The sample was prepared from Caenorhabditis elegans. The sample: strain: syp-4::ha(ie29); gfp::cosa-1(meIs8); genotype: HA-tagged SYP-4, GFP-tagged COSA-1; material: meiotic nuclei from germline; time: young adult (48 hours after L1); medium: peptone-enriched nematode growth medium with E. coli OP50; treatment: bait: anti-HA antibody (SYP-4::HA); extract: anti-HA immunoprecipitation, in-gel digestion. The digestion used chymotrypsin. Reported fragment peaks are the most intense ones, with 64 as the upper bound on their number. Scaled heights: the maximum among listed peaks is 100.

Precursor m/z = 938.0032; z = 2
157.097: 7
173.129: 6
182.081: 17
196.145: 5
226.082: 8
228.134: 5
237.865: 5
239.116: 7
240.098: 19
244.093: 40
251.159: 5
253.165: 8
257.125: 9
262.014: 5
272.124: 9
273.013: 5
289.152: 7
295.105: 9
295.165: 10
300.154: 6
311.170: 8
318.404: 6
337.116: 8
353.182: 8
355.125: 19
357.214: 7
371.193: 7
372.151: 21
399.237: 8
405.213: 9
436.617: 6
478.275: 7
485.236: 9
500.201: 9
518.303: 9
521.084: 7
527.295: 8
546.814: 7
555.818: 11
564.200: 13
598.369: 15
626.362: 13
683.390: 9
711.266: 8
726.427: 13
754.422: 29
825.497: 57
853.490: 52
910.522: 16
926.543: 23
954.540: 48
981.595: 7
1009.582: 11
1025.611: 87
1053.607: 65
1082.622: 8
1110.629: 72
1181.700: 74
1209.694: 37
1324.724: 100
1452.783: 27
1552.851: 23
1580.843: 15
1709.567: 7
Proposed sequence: LREQVGAVTVGVDQQLY (99%)
Molecular formula: C82H135N23O27; Theoretical neutral mass: 1873.9898 Da; Intensity explained: 80%; Bond coverage: 14 of 16; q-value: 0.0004; Protein: Mitochondrial carrier (mtch-1, H2KYJ5); Location: 319-335; Taxon: Caenorhabditis elegans; Precursor neutral mass: 1873.992 Da
Explained peaks:
mz,ion
182.081,y1
295.165,y2
399.237,b3
527.295,b4
626.362,b5
683.390,b6
754.422,b7
853.490,b8
954.540,b9
1053.607,b10
1110.629,b11
555.818,b11++
1209.694,b12
1324.724,b13
1452.783,b14
1580.843,b15
405.213,y3-H2O
253.165,b2-NH3
518.303,b10-H2O++
546.814,b11-H2O++
598.369,a5
726.427,a7
825.497,a8
926.543,a9
1025.611,a10
1181.700,a12
1552.851,a15
157.097,int. VG
228.134,int. QV
244.093,int. DQ
257.125,int. QQ
272.124,int. GVD
357.214,int. VTVG
371.193,int. VGVD
372.151,int. DQQ
485.236,int. DQQL